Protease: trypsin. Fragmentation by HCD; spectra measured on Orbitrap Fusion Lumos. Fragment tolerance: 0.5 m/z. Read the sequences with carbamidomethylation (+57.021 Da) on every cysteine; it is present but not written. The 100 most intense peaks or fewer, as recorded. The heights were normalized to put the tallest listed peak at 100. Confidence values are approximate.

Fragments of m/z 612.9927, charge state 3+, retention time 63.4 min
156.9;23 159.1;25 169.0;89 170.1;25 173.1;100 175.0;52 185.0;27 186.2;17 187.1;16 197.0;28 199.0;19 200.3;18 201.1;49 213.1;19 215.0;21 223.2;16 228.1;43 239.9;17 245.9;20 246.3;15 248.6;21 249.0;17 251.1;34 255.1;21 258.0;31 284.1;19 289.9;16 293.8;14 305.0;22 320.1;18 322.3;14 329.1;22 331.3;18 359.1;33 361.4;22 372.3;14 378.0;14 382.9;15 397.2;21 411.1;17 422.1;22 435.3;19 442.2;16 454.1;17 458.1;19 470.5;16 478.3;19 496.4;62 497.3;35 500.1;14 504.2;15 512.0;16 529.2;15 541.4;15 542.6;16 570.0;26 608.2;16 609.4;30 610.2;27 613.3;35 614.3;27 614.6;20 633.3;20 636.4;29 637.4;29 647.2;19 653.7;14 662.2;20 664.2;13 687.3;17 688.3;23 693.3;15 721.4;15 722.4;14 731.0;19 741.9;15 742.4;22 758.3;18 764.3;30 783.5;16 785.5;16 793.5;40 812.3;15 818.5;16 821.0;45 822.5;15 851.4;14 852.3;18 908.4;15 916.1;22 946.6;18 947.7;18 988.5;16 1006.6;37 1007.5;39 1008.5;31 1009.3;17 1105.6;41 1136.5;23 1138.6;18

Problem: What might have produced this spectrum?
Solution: PVSCEKEVDALLHLAR
Assignment confidence: very strong

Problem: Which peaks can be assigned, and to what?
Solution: 175.0 = y1 +R; 245.9 = y2 +A; 359.1 = y3 +L; 496.4 = y4 +H; 609.4 = y5 +L; 793.5 = y7 +AL; 908.4 = y8 +D; 1007.5 = y9 +V; 504.2 = y9 2+; 1136.5 = y10 +E; 821.0 = y14 2+; 197.0 = b2 +PV; 284.1 = b3 +S; 228.1 = y2-H2O; 169.0 = a2; 1008.5 = y9 13C

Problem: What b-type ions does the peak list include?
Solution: b2 and b3.

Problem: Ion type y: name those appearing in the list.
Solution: y1, y2, y3, y4, y5, y7, y8, y9, y10 and y14.

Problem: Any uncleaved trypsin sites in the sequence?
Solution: 1: after K6.

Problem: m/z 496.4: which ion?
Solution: The ion y4 accounts for m/z 496.4: the last 4 residues (HLAR), charge 1+.